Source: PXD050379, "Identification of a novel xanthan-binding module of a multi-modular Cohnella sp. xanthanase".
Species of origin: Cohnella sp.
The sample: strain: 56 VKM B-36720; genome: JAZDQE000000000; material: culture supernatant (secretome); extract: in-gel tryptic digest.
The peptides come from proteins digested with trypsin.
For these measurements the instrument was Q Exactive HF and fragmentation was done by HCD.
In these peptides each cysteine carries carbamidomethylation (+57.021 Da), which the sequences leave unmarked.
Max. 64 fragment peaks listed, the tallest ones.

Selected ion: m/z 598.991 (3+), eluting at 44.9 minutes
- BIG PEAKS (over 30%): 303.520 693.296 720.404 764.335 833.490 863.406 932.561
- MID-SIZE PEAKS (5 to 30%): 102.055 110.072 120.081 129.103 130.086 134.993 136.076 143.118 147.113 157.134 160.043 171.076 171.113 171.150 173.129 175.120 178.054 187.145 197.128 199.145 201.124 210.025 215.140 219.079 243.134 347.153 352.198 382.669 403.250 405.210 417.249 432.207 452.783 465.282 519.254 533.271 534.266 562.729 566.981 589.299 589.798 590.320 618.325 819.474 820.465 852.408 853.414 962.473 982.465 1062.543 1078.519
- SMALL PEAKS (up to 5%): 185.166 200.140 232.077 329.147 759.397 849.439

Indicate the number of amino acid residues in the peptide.
It has 16 residues.

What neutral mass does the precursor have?
Take the m/z, subtract 1.00728, multiply what remains by 3, and you get 1793.951 Da.

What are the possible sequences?
LTHLPTGIVVACQTER 99%

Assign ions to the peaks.
102.055 -> imm(E), 110.072 -> imm(H), 143.118 -> internal GI-CO, 171.113 -> internal GI, 171.150 -> internal VV-CO, 175.120 -> y1, 187.145 -> a2, 197.128 -> b2-H2O, 199.145 -> internal VV, 215.140 -> b2, 232.077 -> internal AC, 347.153 -> y5++, 352.198 -> b3, 382.669 -> y6++, 405.210 -> y3, 417.249 -> b8++, 432.207 -> y7++, 465.282 -> b4, 533.271 -> y4, 693.296 -> y5, 720.404 -> b7, 764.335 -> y6, 833.490 -> b8, 863.406 -> y7, 932.561 -> b9, 962.473 -> y8